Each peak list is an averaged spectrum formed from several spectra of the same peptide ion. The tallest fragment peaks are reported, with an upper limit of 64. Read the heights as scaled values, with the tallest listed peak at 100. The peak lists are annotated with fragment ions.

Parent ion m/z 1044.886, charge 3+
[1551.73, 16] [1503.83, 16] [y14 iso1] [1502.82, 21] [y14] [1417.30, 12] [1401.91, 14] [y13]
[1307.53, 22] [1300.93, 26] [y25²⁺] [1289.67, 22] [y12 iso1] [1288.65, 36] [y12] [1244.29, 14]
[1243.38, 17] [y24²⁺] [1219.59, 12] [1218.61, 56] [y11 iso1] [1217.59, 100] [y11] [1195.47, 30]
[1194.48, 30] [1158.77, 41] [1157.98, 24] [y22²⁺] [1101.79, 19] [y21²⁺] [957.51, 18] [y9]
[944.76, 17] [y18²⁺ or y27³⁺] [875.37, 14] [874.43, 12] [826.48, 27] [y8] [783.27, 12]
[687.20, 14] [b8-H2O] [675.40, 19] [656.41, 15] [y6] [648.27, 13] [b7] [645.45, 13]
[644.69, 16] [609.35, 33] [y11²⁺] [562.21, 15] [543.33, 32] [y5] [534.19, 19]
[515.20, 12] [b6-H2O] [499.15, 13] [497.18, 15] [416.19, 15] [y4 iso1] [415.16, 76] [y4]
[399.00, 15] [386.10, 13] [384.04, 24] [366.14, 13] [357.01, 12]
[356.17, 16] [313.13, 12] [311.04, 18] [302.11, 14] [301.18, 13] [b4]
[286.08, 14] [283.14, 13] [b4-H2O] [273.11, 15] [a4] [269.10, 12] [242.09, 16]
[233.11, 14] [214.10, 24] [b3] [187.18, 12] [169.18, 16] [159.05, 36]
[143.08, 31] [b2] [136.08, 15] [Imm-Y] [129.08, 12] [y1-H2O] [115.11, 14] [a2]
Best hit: AAASTMDGIINTVSANLTLAPYMGLLKPNGK
Confidence in the match: secure, 99%
Calculated monoisotopic mass: 3131.6359 Da
Stretches of unproven order: T5-M6, G8-I9, N11-L17, P21-Y22, G24-L25, P28-K31

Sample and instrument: Sampled organism(s): Zea mays. Fragmentation method: HCD. MS2 resolution: low (0.5 m/z tolerance).